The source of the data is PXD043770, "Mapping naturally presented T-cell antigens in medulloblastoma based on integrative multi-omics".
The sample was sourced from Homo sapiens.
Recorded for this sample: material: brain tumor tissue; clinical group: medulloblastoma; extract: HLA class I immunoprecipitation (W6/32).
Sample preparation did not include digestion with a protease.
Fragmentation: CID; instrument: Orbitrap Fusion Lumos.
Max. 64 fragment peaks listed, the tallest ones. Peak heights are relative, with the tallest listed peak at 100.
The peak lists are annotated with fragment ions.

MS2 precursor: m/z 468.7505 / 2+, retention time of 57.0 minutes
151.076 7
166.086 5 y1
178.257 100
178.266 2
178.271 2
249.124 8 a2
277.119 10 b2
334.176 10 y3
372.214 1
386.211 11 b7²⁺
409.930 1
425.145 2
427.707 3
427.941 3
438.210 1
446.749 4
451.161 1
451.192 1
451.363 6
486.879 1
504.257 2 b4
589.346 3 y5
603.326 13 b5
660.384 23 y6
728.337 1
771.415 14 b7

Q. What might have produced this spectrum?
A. FEARVPAF
Reliability: confident, 99%